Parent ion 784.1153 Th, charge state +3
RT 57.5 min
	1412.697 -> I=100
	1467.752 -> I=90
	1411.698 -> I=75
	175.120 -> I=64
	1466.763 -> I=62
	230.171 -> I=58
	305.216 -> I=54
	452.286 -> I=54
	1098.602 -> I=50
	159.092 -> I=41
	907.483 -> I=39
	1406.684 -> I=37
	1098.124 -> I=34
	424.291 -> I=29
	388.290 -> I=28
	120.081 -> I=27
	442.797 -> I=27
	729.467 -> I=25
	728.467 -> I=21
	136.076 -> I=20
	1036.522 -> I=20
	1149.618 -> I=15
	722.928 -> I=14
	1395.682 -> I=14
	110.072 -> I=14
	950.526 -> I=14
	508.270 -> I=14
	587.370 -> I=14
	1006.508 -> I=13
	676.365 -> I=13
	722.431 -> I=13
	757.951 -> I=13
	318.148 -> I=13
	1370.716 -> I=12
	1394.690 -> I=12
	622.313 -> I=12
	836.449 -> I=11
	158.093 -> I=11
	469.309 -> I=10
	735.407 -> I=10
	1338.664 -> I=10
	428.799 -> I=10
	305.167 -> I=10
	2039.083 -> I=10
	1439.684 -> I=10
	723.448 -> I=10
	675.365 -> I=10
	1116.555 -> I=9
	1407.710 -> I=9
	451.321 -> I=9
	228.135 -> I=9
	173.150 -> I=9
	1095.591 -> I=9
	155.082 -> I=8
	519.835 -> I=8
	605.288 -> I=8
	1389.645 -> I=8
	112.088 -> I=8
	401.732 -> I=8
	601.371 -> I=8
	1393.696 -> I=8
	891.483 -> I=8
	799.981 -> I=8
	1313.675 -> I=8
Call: (+304.21)-FK(+304.21)PGYLEATLNWFR
Estimated confidence: 0.99
Other contenders: none
Precursor error: +4.7 ppm
Bond coverage: 11 of 13
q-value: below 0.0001
Observed mass: 2349.324 Da
Order taken from the database: P3-G4, W12-F13
Explained peaks: 112.088 = R-NH3 immonium, 120.081 = F immonium, 136.076 = Y immonium, 158.093 = y1-NH3+, 159.092 = W immonium, 175.120 = y1+, 305.167 = y2-NH3+, 305.216 = intact tag, 318.148 = int PGY, 424.291 = a1+, 442.797 = b2++, 452.286 = b1+, 508.270 = y3+, 519.835 = b4++, 601.371 = b5++, 605.288 = y4-NH3+, 622.313 = y4+, 722.431 = b7++, 722.928 = b7++ M+1, 735.407 = y5+, 757.951 = b8++, 836.449 = y6+, 907.483 = y7+, 1036.522 = y8+, 1149.618 = y9+, 1466.763 = y12+

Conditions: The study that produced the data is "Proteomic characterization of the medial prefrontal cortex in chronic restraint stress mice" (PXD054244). Sample species: Mus musculus. Sample conditions: material: medial prefrontal cortex. Digestion: trypsin. Data acquired on Orbitrap Fusion Lumos.